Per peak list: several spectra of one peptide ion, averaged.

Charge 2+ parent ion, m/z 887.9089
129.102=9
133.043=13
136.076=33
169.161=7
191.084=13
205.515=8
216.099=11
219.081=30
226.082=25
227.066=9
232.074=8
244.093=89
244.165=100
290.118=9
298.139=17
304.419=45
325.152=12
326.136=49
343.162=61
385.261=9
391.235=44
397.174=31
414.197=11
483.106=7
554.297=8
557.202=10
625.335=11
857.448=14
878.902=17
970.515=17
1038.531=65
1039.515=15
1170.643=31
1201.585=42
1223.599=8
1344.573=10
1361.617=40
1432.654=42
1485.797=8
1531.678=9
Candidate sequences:
1) QDVAC(+57.02)YGENLAYFPK (confidence 99%)
Chemical formula: C80H115N19O25S | Stretches of unproven order: Q1-D2, G7-L10, P14-K15
Interpreted peaks: 129.102 [y1-H2O], 133.043 [imm(C(cam))], 136.076 [imm(Y)], 216.099 [a2], 226.082 [b2-H2O], 227.066 [b2-NH3], 232.074 [int AC(+57.02)], 244.093 [b2], 244.165 [y2], 325.152 [b3-H2O], 326.136 [b3-NH3], 343.162 [b3], 391.235 [y3], 397.174 [b4-NH3], 414.197 [b4], 554.297 [y4], 557.202 [b5-NH3], 625.335 [y5], 878.902 [precursor-H2O++], 1038.531 [y9], 1201.585 [y10], 1361.617 [y11], 1432.654 [y12]

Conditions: The sample comes from Escherichia coli. MS2 fragmentation method: HCD.